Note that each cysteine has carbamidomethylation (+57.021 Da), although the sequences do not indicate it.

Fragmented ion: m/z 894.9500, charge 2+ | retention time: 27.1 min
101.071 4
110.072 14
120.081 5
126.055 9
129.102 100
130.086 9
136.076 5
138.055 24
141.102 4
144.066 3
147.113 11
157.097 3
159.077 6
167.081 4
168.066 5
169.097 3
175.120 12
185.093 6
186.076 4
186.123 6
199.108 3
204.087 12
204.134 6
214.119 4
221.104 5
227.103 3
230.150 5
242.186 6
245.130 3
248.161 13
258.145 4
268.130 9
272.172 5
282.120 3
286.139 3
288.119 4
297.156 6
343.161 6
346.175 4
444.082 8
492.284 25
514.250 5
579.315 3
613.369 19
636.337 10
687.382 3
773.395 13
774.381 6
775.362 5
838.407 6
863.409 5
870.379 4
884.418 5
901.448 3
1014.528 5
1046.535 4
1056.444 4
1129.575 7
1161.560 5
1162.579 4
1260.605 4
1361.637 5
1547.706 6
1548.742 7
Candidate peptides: {"LKGETMDLQHGSPFTK": "99%"}
Precursor mass error: -1.2 ppm
Backbone bonds with an ion: 13 of 15
Species: Homo sapiens
Measured neutral mass: 1787.885 Da
Annotation: 129.10 y1-H2O, 492.28 y4, 110.07 H immonium, 773.40 y7, 248.16 y2, 147.11 y1, 636.34 y6, 130.09 y1-NH3, 1129.58 y10, 242.19 b2, 1547.71 y14, 838.41 y15^2+, 1014.53 y9, 230.15 y2-H2O, 884.42 y8-NH3, 775.36 b7, 1361.64 y12, 120.08 F immonium, 288.12 internal-GET, 101.07 Q immonium, 1260.61 y11, 346.18 internal-PFT, 901.45 y8, 579.32 y5, 282.12 internal-HGS

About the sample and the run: Sample source (organism): Homo sapiens. Sample details: material: ejaculated spermatozoa. The sample was digested using trypsin. Precursor fragmentation: HCD.